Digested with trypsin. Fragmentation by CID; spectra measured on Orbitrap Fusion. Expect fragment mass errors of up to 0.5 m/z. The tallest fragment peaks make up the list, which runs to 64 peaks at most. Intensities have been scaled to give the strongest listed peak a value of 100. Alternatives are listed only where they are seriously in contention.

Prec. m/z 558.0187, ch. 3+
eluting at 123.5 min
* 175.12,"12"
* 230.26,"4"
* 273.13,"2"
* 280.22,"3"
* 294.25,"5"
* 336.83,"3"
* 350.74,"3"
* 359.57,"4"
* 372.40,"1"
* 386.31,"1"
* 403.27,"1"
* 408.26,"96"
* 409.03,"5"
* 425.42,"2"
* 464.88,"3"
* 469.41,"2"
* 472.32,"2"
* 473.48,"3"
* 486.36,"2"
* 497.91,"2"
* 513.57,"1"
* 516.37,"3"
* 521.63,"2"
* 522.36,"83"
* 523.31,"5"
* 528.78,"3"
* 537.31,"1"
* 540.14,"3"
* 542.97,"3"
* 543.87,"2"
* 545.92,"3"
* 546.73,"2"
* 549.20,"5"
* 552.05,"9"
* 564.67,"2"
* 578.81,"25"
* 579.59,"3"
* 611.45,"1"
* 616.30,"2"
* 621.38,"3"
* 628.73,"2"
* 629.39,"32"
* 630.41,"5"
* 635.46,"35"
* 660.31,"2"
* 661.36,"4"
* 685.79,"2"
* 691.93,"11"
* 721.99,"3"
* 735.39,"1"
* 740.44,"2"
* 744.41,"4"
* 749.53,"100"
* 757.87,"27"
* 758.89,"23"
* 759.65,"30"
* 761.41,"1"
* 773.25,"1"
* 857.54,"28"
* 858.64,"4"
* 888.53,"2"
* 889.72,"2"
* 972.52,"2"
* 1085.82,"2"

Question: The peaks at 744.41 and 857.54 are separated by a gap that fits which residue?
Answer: Measured gap 113.13 versus residue mass 113.08: a match to leucine or isoleucine (L/I).

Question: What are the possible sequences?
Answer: (+229.16)-K(+229.16)LDLDLLLDR
Assignment confidence: 0.99

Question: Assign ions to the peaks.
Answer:
- 175.12: y1
- 516.37: y4
- 629.39: y5
- 744.41: y6
- 857.54: y7
- 1085.82: y9
- 294.25: b1++
- 350.74: b2++
- 408.26: b3++
- 464.88: b4++
- 522.36: b5++
- 578.81: b6++
- 635.46: b7++
- 691.93: b8++
- 749.53: b9++
- 552.05: precursor-H2O+++
- 630.41: y5 13C
- 858.64: y7 13C

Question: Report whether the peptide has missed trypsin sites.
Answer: No cut occurred after K1, so the count is 1.

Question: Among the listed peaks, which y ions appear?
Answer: y1, y4, y5, y6, y7 and y9.

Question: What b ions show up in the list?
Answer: b1, b2, b3, b4, b5, b6, b7, b8 and b9.

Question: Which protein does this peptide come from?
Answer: Uncharacterized protein (PAPYR_8317, A0ABQ8UGH5), residues 104 to 113.